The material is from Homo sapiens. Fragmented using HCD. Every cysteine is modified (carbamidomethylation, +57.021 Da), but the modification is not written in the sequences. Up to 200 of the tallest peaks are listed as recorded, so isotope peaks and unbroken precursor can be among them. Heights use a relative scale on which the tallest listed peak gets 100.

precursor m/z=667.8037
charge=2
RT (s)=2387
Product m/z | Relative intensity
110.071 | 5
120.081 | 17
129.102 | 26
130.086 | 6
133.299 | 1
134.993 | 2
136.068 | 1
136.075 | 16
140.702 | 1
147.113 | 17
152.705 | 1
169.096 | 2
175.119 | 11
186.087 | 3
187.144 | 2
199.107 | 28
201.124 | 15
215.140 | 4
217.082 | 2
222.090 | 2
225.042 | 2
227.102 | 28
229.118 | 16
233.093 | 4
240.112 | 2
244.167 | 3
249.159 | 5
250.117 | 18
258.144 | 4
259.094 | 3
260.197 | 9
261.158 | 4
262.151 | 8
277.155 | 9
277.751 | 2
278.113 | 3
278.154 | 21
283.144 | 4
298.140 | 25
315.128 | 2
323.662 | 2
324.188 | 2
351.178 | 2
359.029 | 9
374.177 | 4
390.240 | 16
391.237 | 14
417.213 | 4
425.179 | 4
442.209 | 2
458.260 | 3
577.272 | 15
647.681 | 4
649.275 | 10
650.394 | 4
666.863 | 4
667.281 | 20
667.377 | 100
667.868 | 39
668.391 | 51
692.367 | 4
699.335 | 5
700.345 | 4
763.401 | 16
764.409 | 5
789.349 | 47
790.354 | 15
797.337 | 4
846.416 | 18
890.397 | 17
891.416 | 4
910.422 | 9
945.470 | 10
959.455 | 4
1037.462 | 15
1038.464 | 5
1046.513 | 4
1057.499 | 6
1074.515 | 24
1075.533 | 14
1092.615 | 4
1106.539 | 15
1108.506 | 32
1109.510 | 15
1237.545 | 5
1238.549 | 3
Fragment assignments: 120.081 immonium F | 175.119 y1 | 199.107 a2 | 227.102 b2 | 262.151 y2 | 298.140 b3 | 417.213 internal AFTP | 577.272 y4 | 789.349 y6 | 790.354 y6 13C | 890.397 y7 | 1037.462 y8 | 1038.464 y8 13C | 1108.506 y9 | 1109.510 y9 13C | 1237.545 y10 | 1238.549 y10 13C
Putative peptide: PEAFTPDWESR [near certain]
Mods: none
Theoretical neutral mass: 1333.5939 Da
Precursor mass error: -0.8 ppm
Protein match: Proteasome subunit beta type-6 (PSMB6, P28072)
Residues: 19-29